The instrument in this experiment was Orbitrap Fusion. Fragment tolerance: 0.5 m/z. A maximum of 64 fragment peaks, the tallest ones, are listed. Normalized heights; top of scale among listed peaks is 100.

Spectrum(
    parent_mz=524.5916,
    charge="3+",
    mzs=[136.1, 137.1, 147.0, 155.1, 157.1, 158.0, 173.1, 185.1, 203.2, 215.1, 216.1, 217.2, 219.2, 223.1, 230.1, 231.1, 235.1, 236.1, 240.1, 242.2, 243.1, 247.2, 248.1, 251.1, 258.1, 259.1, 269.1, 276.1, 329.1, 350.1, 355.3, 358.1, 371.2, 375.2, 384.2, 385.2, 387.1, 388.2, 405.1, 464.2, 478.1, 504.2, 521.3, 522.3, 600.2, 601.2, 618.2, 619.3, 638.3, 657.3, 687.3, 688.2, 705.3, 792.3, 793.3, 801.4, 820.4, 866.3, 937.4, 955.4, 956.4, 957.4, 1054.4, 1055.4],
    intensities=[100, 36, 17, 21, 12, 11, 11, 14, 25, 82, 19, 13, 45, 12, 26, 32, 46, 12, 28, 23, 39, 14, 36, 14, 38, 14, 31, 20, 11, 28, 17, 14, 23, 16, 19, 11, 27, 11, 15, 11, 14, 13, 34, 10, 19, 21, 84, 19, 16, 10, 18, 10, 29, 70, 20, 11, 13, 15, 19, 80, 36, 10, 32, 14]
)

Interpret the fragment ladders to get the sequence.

The precursor has m/z 524.5916 and charge 3+, which gives a neutral mass of 1570.753 Da.

The y series is read from the C-terminus and starts from water plus a proton (19.018):
y? 155.1: +136.1 = a gap (residues unknown)
y? 269.1: +114.0 = N
y? 384.2: +115.1 = D
y? 521.3: +137.1 = H
y? 618.2: +96.9 = P
y? 705.3: +87.1 = S
y? 792.3: +87.0 = S
y? 955.4: +163.1 = Y
y? 1054.4: +99.0 = V
Subtracting the last y ion from MH+: 517.4 = a gap (residues unknown)

b ions: N-terminus first, starting mass one proton (1.007):
b2 243.1: +242.1 = possibly E + L/I, or K/Q + N
b3 371.2: +128.1 = K/Q

The complement of y 1054.4 lies 147.2 from b 371.2: F

Partial sequence: (242.1 Da)(K/Q)FVYSSPHDN(136.1 Da).

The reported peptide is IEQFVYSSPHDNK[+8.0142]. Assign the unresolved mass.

Gap 242.1 -> IE (242.127)
Gap 136.1 -> K[+8.0142] (136.109)
Its calculated mass is 1570.751 Da, and the precursor gives 1570.753.

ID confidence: 0.99
Fragment assignments:
155.1 y1
269.1 y2
384.2 y3
521.3 y4
618.2 y5
705.3 y6
792.3 y7
955.4 y8
1054.4 y9
243.1 b2
371.2 b3
251.1 y2-H2O
687.3 y6-H2O
215.1 a2
478.1 y8(2+) or b8(2+)
600.2 b5-NH3 or y5-H2O
601.2 y10(2+) or y5-NH3
937.4 y8-H2O or b8-NH3
136.1 immonium Y
522.3 y4 M+1
619.3 y5 M+1
688.2 y6-H2O M+1
793.3 y7 M+1
956.4 y8 M+1
1055.4 y9 M+1